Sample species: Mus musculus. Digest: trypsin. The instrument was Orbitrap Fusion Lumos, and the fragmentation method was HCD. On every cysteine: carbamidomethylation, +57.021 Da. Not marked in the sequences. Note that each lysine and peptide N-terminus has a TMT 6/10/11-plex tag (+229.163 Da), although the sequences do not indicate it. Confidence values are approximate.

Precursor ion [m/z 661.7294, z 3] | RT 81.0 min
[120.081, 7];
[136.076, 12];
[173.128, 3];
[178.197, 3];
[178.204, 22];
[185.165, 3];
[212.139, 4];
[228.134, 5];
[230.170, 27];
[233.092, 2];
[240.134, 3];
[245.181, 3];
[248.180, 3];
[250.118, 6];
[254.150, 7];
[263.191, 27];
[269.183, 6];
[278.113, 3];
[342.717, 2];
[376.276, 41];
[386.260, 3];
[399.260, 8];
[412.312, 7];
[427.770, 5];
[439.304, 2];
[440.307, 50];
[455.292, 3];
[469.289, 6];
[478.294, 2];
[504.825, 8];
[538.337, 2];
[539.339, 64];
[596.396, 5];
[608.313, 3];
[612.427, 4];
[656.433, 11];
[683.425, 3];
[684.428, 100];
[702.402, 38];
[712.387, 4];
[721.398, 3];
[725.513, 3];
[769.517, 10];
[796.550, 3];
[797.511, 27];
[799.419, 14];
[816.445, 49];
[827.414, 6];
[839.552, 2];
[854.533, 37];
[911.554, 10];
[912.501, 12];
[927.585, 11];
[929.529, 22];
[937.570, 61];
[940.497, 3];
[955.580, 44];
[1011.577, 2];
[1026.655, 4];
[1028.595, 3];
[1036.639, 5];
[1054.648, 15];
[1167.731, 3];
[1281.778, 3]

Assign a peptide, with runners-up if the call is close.
PLPFLGTVLNYYK
Estimated probability: 0.99
Also possible: none found

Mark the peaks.
120.081 (imm F); 136.076 (imm Y); 228.134 (internal LN); 230.170 (cleaved tag); 250.118 (internal NY-CO); 278.113 (internal NY); 376.276 (y(1)); 412.312 (a(2)); 440.307 (b(2)); 539.339 (y(2)); 656.433 (a(4)); 684.428 (b(4)); 702.402 (y(3)); 769.517 (a(5)); 797.511 (b(5)); 799.419 (y(4)-NH3); 816.445 (y(4)); 854.533 (b(6)); 912.501 (y(5)-NH3); 927.585 (a(7)); 929.529 (y(5)); 937.570 (b(7)-H2O); 955.580 (b(7)); 1011.577 (y(6)-NH3); 1026.655 (a(8)); 1028.595 (y(6)); 1036.639 (b(8)-H2O); 1054.648 (b(8)); 1167.731 (b(9)); 1281.778 (b(10))